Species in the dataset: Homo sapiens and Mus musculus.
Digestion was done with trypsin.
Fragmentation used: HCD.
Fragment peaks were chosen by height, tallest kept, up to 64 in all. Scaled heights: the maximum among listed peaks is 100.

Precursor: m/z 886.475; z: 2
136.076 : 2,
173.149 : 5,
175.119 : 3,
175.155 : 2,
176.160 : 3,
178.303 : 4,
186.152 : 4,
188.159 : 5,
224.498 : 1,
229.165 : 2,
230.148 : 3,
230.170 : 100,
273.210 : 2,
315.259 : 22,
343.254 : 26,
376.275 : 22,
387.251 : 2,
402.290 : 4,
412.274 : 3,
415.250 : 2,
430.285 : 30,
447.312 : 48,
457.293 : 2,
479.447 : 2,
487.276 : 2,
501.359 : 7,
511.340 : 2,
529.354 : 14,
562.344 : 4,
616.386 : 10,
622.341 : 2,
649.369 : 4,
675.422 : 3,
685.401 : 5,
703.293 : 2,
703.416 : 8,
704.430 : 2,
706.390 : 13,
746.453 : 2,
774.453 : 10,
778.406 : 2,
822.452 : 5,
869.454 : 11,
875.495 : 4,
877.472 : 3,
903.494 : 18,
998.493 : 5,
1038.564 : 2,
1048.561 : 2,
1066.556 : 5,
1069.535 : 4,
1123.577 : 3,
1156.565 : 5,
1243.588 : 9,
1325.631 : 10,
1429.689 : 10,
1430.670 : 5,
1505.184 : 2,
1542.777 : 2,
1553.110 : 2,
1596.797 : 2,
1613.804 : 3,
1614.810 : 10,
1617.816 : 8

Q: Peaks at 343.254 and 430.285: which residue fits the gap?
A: The gap is 87.031, which matches serine (S), residue mass 87.032.

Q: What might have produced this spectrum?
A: [TMT6plex]-ISVSSAEYGSDAK[TMT6plex]
Confidence: firm, 99%

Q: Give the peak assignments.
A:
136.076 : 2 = immonium Y,
173.149 : 5 = n/a,
175.119 : 3 = n/a,
175.155 : 2 = n/a,
176.160 : 3 = n/a,
178.303 : 4 = n/a,
186.152 : 4 = n/a,
188.159 : 5 = n/a,
224.498 : 1 = n/a,
229.165 : 2 = n/a,
230.148 : 3 = n/a,
230.170 : 100 = cleaved tag,
273.210 : 2 = n/a,
315.259 : 22 = a1,
343.254 : 26 = b1,
376.275 : 22 = y1,
387.251 : 2 = n/a,
402.290 : 4 = a2,
412.274 : 3 = b2-H2O,
415.250 : 2 = n/a,
430.285 : 30 = b2,
447.312 : 48 = y2,
457.293 : 2 = n/a,
479.447 : 2 = n/a,
487.276 : 2 = n/a,
501.359 : 7 = a3,
511.340 : 2 = b3-H2O,
529.354 : 14 = b3,
562.344 : 4 = y3,
616.386 : 10 = b4,
622.341 : 2 = n/a,
649.369 : 4 = y4,
675.422 : 3 = a5,
685.401 : 5 = b5-H2O,
703.293 : 2 = n/a,
703.416 : 8 = b5,
704.430 : 2 = n/a,
706.390 : 13 = y5,
746.453 : 2 = a6,
774.453 : 10 = b6,
778.406 : 2 = n/a,
822.452 : 5 = n/a,
869.454 : 11 = y6,
875.495 : 4 = a7,
877.472 : 3 = precursor-H2O^2,
903.494 : 18 = b7,
998.493 : 5 = y7,
1038.564 : 2 = a8,
1048.561 : 2 = n/a,
1066.556 : 5 = b8,
1069.535 : 4 = y8,
1123.577 : 3 = b9,
1156.565 : 5 = y9,
1243.588 : 9 = y10,
1325.631 : 10 = b11,
1429.689 : 10 = y12,
1430.670 : 5 = n/a,
1505.184 : 2 = n/a,
1542.777 : 2 = n/a,
1553.110 : 2 = n/a,
1596.797 : 2 = n/a,
1613.804 : 3 = n/a,
1614.810 : 10 = n/a,
1617.816 : 8 = n/a

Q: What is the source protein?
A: Protein PRRC2C (Prrc2c, Q3TLH4, Mus musculus), residues 2124 to 2136.

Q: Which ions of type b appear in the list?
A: b1, b2, b3, b4, b5, b6, b7, b8, b9 and b11.